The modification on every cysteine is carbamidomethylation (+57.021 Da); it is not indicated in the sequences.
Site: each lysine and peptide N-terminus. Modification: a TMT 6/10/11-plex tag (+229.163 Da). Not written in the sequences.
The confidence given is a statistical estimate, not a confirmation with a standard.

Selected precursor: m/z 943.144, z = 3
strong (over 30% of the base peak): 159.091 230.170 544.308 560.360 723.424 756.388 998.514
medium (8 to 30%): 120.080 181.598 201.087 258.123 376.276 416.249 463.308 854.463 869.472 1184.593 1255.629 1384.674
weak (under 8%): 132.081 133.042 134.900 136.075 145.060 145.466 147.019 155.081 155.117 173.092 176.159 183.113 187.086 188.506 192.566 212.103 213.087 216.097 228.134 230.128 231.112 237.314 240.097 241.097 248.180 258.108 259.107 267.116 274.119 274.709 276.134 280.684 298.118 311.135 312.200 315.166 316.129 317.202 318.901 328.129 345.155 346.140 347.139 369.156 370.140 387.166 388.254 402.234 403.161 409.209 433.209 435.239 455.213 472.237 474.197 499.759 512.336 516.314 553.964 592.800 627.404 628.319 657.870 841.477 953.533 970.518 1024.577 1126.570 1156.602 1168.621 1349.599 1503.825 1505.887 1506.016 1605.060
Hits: {"WQPDIEWAEQFSGAVMYPSK": "confident"}
Modified residues: only the fixed ones; Monoisotopic mass: 2826.4093 Da; Intensity explained: 81%; Cleavages seen: 16 of 19; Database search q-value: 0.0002
Matched peaks: {"120.08": "immonium F", "136.08": "immonium Y", "145.06": "internal SG", "159.09": "immonium W", "173.09": "internal AE-28", "201.09": "internal AE", "213.09": "internal PD", "216.10": "internal SGA", "228.13": "internal GAV", "230.13": "internal WA-28", "230.17": "whole tag", "240.10": "internal EQ-18", "258.11": "internal EQ", "258.12": "internal WA", "276.13": "internal QF", "280.68": "y3^2", "298.12": "internal EW-18", "315.17": "internal SGAV", "316.13": "internal EW", "369.16": "internal EWA-18", "376.28": "y1", "387.17": "internal EWA", "388.25": "a1", "416.25": "b1", "455.21": "internal PDIE", "463.31": "y2", "516.31": "a2", "544.31": "b2", "560.36": "y3", "723.42": "y4", "756.39": "b4", "841.48": "a5", "854.46": "y5", "869.47": "b5", "953.53": "y6", "970.52": "a6", "998.51": "b6", "1024.58": "y7", "1156.60": "a7", "1168.62": "y9", "1184.59": "b7", "1255.63": "b8", "1384.67": "b9"}

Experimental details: Sample species: Rattus norvegicus. Sample details: material: whole brain. Digestion was done with trypsin. Setup: Orbitrap Fusion, HCD.